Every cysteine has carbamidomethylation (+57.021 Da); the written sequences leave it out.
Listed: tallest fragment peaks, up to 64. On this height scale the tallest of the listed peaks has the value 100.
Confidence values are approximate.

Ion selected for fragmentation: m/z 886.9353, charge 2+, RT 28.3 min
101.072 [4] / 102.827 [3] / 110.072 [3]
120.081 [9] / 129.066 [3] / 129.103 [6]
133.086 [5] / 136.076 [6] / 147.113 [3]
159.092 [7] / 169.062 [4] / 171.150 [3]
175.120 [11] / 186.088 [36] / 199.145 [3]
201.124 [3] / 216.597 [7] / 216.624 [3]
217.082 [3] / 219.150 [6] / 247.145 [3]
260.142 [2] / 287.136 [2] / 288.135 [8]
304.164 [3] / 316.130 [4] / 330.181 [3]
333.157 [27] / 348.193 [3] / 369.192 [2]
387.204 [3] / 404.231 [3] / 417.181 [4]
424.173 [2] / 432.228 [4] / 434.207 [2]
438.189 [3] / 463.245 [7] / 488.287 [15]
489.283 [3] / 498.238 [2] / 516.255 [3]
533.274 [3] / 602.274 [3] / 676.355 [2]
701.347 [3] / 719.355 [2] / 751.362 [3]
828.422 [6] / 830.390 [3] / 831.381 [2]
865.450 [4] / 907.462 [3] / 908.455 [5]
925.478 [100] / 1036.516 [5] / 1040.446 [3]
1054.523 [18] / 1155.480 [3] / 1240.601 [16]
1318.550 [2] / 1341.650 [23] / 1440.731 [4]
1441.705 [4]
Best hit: GQFVTWEPPQDAIER (99%)
Elemental formula: C80H117N21O25
Theoretical neutral mass: 1771.8529 Da
Precursor error: +1.7 ppm
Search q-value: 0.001
Peaks accounted for: 175.120 (y_1) | 304.164 (y_2) | 488.287 (y_4) | 828.422 (y_7) | 925.478 (y_8) | 463.245 (y_8++) | 1054.523 (y_9) | 1240.601 (y_10) | 1341.650 (y_11) | 1440.731 (y_12) | 186.088 (b_2) | 333.157 (b_3) | 432.228 (b_4) | 533.274 (b_5) | 719.355 (b_6) | 287.136 (y_2-NH3) | 907.462 (y_8-H2O) | 908.455 (y_8-NH3) | 1036.516 (y_9-H2O) | 169.062 (b_2-NH3) | 316.130 (b_3-NH3) | 701.347 (b_6-H2O) | 830.390 (b_7-H2O) | 404.231 (a_4) | 201.124 (int(VT)) | 219.150 (int(FV-CO)) | 247.145 (int(FV)) | 260.142 (int(TW-CO)) | 288.135 (int(TW)) | 330.181 (int(FVT-H2O)) | 348.193 (int(FVT)) | 369.192 (int(VTW-H2O)) | 387.204 (int(VTW)) | 417.181 (int(TWE)) | 516.255 (int(VTWE)) | 101.072 (immonium Q) | 120.081 (immonium F) | 159.092 (immonium W) | 489.283 (y_4 M+1) | 831.381 (b_7-H2O M+1)

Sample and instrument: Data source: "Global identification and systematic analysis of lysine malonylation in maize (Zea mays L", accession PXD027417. Biological source: Zea mays. Recorded for this sample: strain: Qingnong-11; material: young leaves; time: four-leaf stage; setting: greenhouse, 25 °C; extract: anti-malonyllysine antibody enrichment of tryptic peptides. The enzyme used for digestion was trypsin. Setup: Q Exactive Plus, HCD.